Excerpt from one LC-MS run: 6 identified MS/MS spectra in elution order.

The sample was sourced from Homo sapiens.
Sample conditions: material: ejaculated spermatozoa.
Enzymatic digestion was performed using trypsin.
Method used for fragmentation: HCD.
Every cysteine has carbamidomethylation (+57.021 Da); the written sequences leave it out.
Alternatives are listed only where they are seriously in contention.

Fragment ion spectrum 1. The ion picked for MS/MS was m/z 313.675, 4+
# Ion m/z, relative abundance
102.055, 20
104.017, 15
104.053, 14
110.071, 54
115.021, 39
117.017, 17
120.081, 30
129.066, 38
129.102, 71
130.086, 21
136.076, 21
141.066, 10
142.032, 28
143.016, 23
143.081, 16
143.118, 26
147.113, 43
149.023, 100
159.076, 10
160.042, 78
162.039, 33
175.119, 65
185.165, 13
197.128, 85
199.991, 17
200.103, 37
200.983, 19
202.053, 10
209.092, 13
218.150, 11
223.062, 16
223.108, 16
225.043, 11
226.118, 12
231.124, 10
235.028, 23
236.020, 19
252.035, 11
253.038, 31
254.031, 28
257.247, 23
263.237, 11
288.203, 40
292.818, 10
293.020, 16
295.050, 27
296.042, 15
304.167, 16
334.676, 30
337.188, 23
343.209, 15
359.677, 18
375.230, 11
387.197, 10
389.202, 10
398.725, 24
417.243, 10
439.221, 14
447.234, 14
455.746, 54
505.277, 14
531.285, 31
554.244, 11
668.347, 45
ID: EIVNKHNELR 99%
Labelled peaks: 102.055 a(1); 110.071 H immonium; 175.119 y(1); 288.203 y(2); 304.167 y(7)^3; 334.676 y(5)^2; 337.188 y(8)^3; 398.725 y(6)^2; 417.243 y(3); 439.221 b(4)-NH3; 447.234 y(7)-NH3^2; 455.746 y(7)^2; 505.277 y(8)^2; 531.285 y(4); 668.347 y(5)

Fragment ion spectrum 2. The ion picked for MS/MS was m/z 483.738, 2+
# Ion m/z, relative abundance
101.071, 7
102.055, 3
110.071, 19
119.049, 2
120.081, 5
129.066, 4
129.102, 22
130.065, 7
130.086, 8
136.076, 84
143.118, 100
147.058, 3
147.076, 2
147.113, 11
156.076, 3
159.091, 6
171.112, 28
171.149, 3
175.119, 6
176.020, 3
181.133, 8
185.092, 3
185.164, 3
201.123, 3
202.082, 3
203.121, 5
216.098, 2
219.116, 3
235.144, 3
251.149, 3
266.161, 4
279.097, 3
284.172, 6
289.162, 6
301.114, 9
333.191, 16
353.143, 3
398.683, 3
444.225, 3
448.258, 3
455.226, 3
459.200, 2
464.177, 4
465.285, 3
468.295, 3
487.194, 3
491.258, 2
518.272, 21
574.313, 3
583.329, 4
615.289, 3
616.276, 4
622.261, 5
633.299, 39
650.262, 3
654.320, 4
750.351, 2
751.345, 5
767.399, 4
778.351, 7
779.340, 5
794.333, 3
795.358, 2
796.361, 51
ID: AVYN[Deamidated]GQWK 99%
Source protein: Epididymal sperm-binding protein 1 (ELSPBP1, Q96BH3)
Labelled peaks: 101.071 Q immonium; 129.102 y(1)-H2O; 130.086 y(1)-NH3; 136.076 Y immonium; 143.118 a(2); 147.113 y(1); 159.091 W immonium; 171.112 b(2); 279.097 int. YN[Deamidated]; 301.114 int. N[Deamidated]GQ; 333.191 y(2); 398.683 y(6)^2; 444.225 y(3)-NH3; 464.177 int. YN[Deamidated]GQ; 487.194 int. N[Deamidated]GQW; 518.272 y(4); 616.276 b(6)-H2O; 633.299 y(5); 779.340 y(6)-NH3; 796.361 y(6)

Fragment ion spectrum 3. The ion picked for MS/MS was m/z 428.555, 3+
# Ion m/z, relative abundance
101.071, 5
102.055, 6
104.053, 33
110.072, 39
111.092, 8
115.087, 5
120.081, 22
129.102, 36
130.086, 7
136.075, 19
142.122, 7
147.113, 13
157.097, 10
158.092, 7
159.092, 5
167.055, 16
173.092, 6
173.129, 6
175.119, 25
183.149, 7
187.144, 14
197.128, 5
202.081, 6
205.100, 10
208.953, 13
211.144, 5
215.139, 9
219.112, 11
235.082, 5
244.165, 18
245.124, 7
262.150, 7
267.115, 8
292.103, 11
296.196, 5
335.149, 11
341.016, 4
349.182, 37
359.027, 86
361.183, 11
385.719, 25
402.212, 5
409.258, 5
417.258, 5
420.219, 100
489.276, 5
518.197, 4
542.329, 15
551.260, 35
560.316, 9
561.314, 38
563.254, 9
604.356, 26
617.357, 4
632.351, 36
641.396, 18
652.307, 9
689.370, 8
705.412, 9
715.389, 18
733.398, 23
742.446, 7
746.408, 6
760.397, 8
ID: RLFSGATMASSR 99%
Source protein: Mitochondrial dicarboxylate carrier (SLC25A10, Q9UBX3)
Labelled peaks: 104.053 M immonium; 120.081 F immonium; 158.092 y(1)-NH3; 173.092 int. AT; 175.119 y(1); 245.124 y(2)-NH3; 262.150 y(2); 349.182 y(3); 402.212 y(4)-H2O; 417.258 b(3); 420.219 y(4); 551.260 y(5); 561.314 b(5); 604.356 a(6); 632.351 b(6); 652.307 y(6); 715.389 b(7)-H2O; 733.398 b(7)

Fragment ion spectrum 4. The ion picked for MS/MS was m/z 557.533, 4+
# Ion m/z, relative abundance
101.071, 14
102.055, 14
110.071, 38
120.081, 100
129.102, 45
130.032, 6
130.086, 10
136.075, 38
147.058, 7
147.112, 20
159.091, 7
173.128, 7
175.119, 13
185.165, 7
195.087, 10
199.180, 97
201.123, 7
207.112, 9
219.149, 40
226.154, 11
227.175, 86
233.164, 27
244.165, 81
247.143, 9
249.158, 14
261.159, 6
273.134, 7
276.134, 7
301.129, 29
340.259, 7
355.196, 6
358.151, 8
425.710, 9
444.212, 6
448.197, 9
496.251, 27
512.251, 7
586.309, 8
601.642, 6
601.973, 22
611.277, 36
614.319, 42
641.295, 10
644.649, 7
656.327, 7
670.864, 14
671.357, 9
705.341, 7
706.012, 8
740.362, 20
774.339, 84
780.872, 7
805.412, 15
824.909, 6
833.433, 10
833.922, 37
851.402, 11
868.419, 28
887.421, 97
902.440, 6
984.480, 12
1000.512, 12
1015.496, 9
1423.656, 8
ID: LFYHGPGN[Deamidated]LGIRPDQTSEPK 90%
Source protein: NADH-cytochrome b5 reductase 2 (CYB5R2, Q6BCY4)
Labelled peaks: 101.071 Q immonium; 102.055 E immonium; 110.071 H immonium; 120.081 F immonium; 129.102 y(1)-H2O; 130.086 y(1)-NH3; 136.075 Y immonium; 147.112 y(1); 195.087 int. HG; 226.154 y(2)-H2O; 233.164 a(2); 244.165 y(2); 261.159 b(2); 273.134 int. YH-CO; 301.129 int. YH; 355.196 y(3)-H2O; 358.151 int. YHG; 444.212 b(8)^2; 448.197 int. FYH; 601.973 y(17)^3; 614.319 y(11)^2; 656.327 y(18)^3; 670.864 y(12)^2; 705.341 y(19)^3; 805.412 y(15)^2; 824.909 b(15)-H2O^2; 833.922 b(15)^2; 887.421 b(8); 902.440 y(17)^2

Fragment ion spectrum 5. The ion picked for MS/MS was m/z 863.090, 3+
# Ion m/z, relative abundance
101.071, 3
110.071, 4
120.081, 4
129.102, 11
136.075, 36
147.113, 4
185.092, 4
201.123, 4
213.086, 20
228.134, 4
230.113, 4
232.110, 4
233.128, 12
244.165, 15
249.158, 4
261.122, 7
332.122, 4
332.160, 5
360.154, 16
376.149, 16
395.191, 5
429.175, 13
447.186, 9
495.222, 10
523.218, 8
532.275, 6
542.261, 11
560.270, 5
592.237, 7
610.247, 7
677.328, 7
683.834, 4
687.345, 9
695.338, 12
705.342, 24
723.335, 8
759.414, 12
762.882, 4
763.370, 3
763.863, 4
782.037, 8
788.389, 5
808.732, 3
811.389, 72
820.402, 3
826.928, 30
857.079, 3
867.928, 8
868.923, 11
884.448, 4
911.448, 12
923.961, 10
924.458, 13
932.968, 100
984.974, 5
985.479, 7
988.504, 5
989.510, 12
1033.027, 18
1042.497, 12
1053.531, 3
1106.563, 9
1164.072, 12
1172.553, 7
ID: YPDFSIPDGSCPALGRPLREDPK 90%
Source protein: Sperm-associated microtubule inner protein 5 (SPMIP5, Q8WW14)
Labelled peaks: 120.081 F immonium; 129.102 y(1)-H2O; 136.075 Y immonium; 147.113 y(1); 185.092 int. PD-CO; 201.123 int. SI; 213.086 int. PD; 233.128 a(2); 244.165 y(2); 261.122 b(2); 360.154 int. PDF; 376.149 b(3); 447.186 int. PDFS; 495.222 a(4); 523.218 b(4); 560.270 int. PDFSI; 592.237 b(5)-H2O; 610.247 b(5); 695.338 a(6); 723.335 b(6); 808.732 y(22)^3; 826.928 y(15)^2; 857.079 p-H2O^3; 884.448 y(16)^2; 923.961 y(17)-H2O^2; 924.458 y(17)-NH3^2; 932.968 y(17)^2; 989.510 y(18)^2; 1033.027 y(19)^2; 1106.563 y(20)^2; 1164.072 y(21)^2; 1172.553 b(21)^2

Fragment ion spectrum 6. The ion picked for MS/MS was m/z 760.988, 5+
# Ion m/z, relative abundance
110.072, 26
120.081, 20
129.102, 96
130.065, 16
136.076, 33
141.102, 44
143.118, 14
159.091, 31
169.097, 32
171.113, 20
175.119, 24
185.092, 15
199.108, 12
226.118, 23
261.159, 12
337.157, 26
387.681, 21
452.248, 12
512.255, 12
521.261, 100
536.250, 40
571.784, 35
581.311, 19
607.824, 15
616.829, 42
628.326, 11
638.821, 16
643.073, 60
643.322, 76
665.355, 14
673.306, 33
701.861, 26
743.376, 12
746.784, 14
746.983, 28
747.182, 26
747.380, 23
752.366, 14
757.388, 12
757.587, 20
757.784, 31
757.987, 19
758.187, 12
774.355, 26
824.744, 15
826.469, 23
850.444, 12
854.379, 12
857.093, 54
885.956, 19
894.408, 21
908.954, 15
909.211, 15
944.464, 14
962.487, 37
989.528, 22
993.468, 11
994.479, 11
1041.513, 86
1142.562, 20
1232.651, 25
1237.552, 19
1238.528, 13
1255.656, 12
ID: APTSIKEVYKDPPLCAWEANKFLTPGLTHTMER 99%
Source protein: Sperm microtubule inner protein 6 (SPMIP6, Q8NCR6)
Labelled peaks: 110.072 H immonium; 120.081 F immonium; 136.076 Y immonium; 141.102 a(2); 143.118 int. GL-CO; 159.091 W immonium; 169.097 b(2); 171.113 int. GL; 175.119 y(1); 199.108 int. PT; 261.159 int. FL; 337.157 y(5)^2; 387.681 y(6)^2; 452.248 b(5)-H2O; 512.255 y(9)-H2O^2; 521.261 y(9)^2; 536.250 y(4); 571.784 y(10)^2; 607.824 b(11)-H2O^2; 616.829 b(11)^2; 628.326 y(11)^2; 665.355 b(12)^2; 673.306 y(5); 701.861 y(12)^2; 746.784 y(32)^5; 746.983 y(32)^5 13C; 747.182 y(32)^5 13C2; 747.380 y(32)^5 13C3; 757.388 p-H2O^5; 757.587 p-NH3^5; 757.784 p-NH3^5 13C; 757.987 p-NH3^5 13C2; 758.187 p-NH3^5 13C3; 774.355 y(6); 824.744 y(21)^3; 826.469 b(8); 850.444 b(15)^2; 857.093 y(22)^3; 885.956 b(16)^2; 944.464 y(8); 989.528 b(9); 1041.513 y(9); 1142.562 y(10); 1232.651 b(11); 1255.656 y(11)